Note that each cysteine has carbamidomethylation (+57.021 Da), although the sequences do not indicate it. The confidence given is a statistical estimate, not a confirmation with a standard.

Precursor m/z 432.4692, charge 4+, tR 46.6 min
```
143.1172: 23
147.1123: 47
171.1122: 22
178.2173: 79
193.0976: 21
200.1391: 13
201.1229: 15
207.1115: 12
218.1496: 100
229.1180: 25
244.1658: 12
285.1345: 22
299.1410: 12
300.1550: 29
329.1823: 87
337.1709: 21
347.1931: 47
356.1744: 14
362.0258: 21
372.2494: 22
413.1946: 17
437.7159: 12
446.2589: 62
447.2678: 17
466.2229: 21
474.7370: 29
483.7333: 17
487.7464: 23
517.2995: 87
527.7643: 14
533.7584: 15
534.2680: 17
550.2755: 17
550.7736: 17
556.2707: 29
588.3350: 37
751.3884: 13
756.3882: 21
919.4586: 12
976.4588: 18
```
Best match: GAFHTK(+114.04)GYYAAVEAK
Match confidence: very strong
Calculated mass: 1725.8475 Da
Mass error: +0.1 ppm
Intensity explained: 61%
Cleavages seen: 9 of 14
Source protein: Superkiller complex protein 2 (SKIC2, Q15477)
Location: 511-525
Organism: Homo sapiens
Precursor neutral mass: 1725.848 Da
Order taken from the database: G1-H4, T5-K6, G7-Y8
Identified fragments: 218.1496: y2; 517.2995: y5; 329.1823: y3-H2O; 446.2589: y4; 347.1931: y3; 147.1123: y1; 588.3350: y6; 300.1550: internal AVE; 229.1180: internal VE; 143.1172: internal AV-CO; 285.1345: internal FH; 171.1122: internal AV; 756.3882: b6; 976.4588: b8; 413.1946: b4; 201.1229: y2-NH3; 356.1744: internal AFH; 751.3884: y7; 200.1391: y2-H2O

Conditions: The analysed material came from Homo sapiens. Sample details: strain: HEK293T; material: cells; genotype: mysterin RING finger mutant (H4014N) overexpression; extract: K-ε-GG ubiquitin remnant peptide enrichment. Enzyme: trypsin. Instrument: Orbitrap Fusion Lumos (fragmentation by HCD).